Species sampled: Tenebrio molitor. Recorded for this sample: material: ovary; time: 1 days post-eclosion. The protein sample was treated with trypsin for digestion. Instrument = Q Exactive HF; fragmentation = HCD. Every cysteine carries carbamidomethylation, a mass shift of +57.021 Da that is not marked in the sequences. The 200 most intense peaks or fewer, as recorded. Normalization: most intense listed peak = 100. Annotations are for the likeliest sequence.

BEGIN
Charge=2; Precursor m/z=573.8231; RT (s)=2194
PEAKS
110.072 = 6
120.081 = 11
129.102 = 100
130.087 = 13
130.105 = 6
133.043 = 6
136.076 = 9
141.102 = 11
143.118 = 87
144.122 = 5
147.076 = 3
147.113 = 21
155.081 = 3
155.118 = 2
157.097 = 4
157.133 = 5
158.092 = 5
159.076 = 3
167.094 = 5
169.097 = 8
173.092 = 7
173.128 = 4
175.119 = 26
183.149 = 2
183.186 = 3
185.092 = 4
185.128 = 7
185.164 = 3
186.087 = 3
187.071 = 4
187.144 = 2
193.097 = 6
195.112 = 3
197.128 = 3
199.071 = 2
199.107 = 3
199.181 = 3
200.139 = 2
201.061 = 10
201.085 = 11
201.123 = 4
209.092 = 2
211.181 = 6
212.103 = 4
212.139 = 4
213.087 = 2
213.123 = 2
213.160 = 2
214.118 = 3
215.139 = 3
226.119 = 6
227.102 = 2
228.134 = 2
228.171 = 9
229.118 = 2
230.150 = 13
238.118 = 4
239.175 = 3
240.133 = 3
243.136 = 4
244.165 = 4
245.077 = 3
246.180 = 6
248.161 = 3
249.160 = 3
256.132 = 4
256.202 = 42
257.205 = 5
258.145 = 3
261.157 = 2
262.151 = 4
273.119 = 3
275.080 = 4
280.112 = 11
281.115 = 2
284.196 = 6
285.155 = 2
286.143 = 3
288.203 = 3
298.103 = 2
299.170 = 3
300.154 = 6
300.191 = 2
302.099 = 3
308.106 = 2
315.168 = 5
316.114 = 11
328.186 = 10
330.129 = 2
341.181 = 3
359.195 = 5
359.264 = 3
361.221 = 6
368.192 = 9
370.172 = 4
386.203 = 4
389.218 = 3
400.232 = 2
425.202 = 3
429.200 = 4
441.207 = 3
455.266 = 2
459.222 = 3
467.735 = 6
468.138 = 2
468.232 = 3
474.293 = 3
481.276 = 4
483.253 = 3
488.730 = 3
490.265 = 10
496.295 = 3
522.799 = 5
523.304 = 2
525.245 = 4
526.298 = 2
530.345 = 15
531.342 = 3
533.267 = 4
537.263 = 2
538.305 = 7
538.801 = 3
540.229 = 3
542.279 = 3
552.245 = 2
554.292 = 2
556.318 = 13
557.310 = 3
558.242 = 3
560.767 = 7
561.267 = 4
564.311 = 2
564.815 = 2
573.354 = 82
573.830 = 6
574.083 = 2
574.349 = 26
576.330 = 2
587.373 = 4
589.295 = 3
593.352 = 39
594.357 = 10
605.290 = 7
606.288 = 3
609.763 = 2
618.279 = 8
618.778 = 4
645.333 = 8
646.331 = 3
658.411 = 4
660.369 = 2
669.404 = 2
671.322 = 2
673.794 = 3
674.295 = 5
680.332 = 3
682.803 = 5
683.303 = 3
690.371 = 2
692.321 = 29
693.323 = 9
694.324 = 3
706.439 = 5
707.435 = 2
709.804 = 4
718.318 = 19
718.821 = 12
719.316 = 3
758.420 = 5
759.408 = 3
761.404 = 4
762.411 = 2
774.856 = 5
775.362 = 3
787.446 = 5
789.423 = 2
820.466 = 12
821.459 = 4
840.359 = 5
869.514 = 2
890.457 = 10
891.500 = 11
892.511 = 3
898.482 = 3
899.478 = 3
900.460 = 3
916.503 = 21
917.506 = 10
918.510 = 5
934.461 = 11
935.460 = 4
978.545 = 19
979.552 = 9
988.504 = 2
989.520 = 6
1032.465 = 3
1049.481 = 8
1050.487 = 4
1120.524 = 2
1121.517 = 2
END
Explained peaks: 175.119 = y1; 288.203 = y2; 496.295 = y4; 593.352 = y5; 706.439 = y6; 820.466 = y7; 891.500 = y8; 978.545 = y9; 538.305 = y10²⁺; 169.097 = b2; 256.132 = b3; 441.207 = b5; 554.292 = b6; 158.092 = y1-NH3; 576.330 = y5-NH3; 238.118 = b3-H2O; 537.263 = b6-NH3; 141.102 = a2; 228.134 = a3; 526.298 = a6; 564.815 = precursor-H2O²⁺; 110.072 = immonium H; 594.357 = y5 13C; 892.511 = y8 13C; 979.552 = y9 13C
Peptide: APSANLPHALR - 0.95
Modified residues: none; Monoisotopic mass: 1145.6305 Da; Bond coverage: 9 of 10; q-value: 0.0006; Protein: SUN domain-containing protein (GEV33_013238, A0A8J6H8V3); Residues: 47-57; Neutral mass: 1145.632 Da
Likely co-fragmented peptide: TKEEALDLVK/2 at m/z 573.32, with 147.113 = y1; 230.150 = b2; 246.180 = y2; 359.195 = b3; 359.264 = y3; 474.293 = y4; 587.373 = y5; 658.411 = y6; 916.503 = y8